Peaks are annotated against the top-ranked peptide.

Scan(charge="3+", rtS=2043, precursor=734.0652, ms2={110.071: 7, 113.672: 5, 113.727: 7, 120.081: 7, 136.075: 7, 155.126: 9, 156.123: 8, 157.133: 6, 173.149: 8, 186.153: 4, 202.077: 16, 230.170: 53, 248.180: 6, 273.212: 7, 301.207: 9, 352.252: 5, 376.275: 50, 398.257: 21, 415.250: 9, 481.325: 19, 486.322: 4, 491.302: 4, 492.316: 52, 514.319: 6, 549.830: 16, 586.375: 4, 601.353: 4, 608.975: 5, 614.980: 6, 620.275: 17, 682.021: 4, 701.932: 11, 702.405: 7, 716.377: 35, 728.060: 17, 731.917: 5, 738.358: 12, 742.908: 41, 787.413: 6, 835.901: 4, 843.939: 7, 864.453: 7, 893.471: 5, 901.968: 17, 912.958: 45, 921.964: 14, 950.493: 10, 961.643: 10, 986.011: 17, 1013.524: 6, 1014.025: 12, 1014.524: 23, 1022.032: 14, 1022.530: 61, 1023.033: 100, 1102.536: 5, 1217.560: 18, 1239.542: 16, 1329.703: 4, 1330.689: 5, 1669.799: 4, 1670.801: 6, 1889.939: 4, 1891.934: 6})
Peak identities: -
Matches: no peptide assigned
Measured neutral mass: 2199.174 Da

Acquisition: Species sampled: Chryseobacterium sp. P567. Sample details: strain: WX1; material: cells; time: 24 h; medium: doxycycline degradation medium. Proteolytic enzyme: trypsin. Peptides were fragmented with HCD and the spectra were recorded on Orbitrap Exploris 480.